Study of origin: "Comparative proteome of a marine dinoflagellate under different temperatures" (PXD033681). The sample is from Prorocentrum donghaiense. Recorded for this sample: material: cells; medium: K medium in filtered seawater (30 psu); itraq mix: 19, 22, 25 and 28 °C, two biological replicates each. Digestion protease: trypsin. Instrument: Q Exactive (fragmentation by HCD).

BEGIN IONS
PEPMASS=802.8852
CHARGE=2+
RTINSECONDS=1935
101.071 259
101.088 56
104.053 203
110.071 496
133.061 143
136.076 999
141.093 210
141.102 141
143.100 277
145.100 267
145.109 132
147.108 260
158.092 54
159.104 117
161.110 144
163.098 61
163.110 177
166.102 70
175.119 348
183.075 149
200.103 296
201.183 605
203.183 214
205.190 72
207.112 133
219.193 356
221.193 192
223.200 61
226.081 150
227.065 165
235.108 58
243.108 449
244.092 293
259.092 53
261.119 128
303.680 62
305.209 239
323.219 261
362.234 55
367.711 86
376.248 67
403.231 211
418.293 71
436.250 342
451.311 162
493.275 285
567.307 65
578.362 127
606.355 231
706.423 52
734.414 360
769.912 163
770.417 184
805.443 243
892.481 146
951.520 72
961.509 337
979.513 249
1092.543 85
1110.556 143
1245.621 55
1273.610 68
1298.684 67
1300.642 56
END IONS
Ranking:
1. [iTRAQ8plex]-MGLQASSMYAQN	99%
Modifications: an iTRAQ 8-plex tag on the N-terminus
Molecular formula: C60[13C]7H109N18[15N]O22S2
Calculated mass: 1603.7641 Da
Share of listed intensity explained: 45%
Cleavages seen: 11 of 11
Precursor neutral mass: 1603.756 Da
Cleavage: one end was not made by the enzyme
Residues whose order the peaks leave open: none
Peak annotations: 133.061 [y1] | 261.119 [y2] | 436.250 [b1] | 493.275 [b2] | 606.355 [b3] | 734.414 [b4] | 805.443 [b5] | 892.481 [b6] | 979.513 [b7] | 1110.556 [b8] | 1273.610 [b9] | 243.108 [y2-H2O] | 244.092 [y2-NH3] | 961.509 [b7-H2O] | 1092.543 [b8-H2O] | 578.362 [a3] | 706.423 [a4] | 951.520 [a7] | 1245.621 [a9] | 101.071 [imm(Q)] | 104.053 [imm(M)] | 136.076 [imm(Y)] | 305.209 [intact tag]